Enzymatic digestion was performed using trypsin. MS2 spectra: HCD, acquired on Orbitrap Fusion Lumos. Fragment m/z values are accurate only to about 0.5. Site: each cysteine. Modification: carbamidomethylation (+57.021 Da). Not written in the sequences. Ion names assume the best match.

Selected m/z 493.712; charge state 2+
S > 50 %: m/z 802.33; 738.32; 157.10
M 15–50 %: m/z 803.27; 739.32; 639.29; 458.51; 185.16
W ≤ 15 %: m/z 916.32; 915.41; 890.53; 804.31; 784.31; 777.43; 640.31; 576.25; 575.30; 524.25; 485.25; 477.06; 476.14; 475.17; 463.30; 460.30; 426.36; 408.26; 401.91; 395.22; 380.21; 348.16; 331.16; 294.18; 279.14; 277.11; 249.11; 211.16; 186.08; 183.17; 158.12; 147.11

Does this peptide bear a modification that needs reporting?
Yes, this peptide carries dioxidation on M3 and oxidation on M7.

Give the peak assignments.
y1 = 147.11, a2 = 157.10, b2 = 185.16, y2-NH3 = 277.11, y2 = 294.18, b3-NH3 = 331.16, b3 = 348.16, y3 = 395.22, y6 2+ = 401.91, y7 2+ = 458.51, b4 = 463.30, y4 = 524.25, y5 = 639.29, y5 M+1 = 640.31, y6-H2O = 784.31, y6 = 802.33, y6 M+1 = 803.27, y7 = 915.41

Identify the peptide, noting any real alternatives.
ALM[Dioxidation]DETM[Oxidation]K (strong)